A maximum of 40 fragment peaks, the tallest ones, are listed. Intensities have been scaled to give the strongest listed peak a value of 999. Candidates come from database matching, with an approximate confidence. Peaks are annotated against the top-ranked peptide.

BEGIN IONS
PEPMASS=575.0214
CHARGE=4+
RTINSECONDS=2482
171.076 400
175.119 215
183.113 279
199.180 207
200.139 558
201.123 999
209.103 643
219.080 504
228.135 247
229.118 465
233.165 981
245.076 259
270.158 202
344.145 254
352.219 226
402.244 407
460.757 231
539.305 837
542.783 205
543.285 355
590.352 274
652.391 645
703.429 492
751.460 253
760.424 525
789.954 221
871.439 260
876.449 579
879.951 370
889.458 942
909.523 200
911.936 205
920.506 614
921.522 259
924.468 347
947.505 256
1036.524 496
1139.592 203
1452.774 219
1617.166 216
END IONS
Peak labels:
175.119 y1
402.244 y3
539.305 y4
270.158 y4++
652.391 y5
751.460 y6
909.523 y8
911.936 y16++
229.118 b2
344.145 b3
879.951 y16-CH4SO++
201.123 a2
Candidates, best first:
* VEDMADM[Oxidation]THLNDASVLHNLR, 0.70
* VEDM[Oxidation]ADMTHLNDASVLHNLR, 0.20
The site of the modification is ambiguous.
From protein: Myosin heavy chain, muscle-like isoform X9 (LOC103524328, A0A3Q0JLL7)
Location: 89-108
Neutral mass: 2296.056 Da

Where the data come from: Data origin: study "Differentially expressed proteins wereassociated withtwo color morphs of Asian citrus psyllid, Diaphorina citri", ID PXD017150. organism=Diaphorina citri. Protease used: trypsin. Acquisition instrument: Q Exactive.